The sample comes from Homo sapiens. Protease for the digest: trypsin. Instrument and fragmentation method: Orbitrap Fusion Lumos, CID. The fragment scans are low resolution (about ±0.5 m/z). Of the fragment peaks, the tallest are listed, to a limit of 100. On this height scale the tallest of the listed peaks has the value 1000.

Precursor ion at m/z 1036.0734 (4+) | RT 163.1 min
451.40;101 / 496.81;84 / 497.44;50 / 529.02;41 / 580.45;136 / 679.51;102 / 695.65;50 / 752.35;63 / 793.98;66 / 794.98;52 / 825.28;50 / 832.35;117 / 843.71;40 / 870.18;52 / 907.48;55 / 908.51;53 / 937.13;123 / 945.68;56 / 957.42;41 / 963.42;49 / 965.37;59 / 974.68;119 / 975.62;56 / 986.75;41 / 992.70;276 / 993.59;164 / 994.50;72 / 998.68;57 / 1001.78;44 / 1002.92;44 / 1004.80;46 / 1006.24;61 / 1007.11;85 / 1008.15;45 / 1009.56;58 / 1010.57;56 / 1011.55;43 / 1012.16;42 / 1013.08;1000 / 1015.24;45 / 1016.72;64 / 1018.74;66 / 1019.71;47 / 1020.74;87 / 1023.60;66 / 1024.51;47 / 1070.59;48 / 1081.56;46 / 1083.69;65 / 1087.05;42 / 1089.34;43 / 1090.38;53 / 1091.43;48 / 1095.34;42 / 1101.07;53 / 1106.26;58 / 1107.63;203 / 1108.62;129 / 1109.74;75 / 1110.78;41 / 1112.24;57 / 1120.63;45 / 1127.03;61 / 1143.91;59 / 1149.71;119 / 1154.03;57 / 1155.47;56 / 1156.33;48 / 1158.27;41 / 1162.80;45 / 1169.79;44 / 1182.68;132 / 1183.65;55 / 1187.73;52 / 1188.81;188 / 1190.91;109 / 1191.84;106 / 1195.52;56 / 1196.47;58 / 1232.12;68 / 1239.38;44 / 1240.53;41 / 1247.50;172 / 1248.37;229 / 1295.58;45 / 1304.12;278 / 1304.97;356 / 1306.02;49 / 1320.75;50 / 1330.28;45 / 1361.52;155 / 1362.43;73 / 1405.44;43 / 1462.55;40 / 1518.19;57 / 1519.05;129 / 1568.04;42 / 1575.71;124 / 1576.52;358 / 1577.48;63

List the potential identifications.
(+304.21)-VIDPLDVIYGISLQGLHNQLLNSNLDPSEVEK(+304.21), high

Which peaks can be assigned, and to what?
ion	m/z
y1	451.40
y2	580.45
y3	679.51
y6	992.70
y6++	496.81
y7	1107.63
y23++	1405.44
b8	1169.79
b19++	1190.91
b20++	1247.50
b21++	1304.12
b26++	1575.71
y6-H2O	974.68
y6 13C	993.59
y7 13C	1108.62

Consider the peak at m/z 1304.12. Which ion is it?
m/z: 1304.12 | Ion: b21++ | Description: the first 21 residues (VIDPLDVIYGISLQGLHNQLL), charge 2+

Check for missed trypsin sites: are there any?
No, none.

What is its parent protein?
Valine--tRNA ligase (VARS1, P26640), residues 870 to 901.

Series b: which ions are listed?
b8, b19, b20, b21 and b26.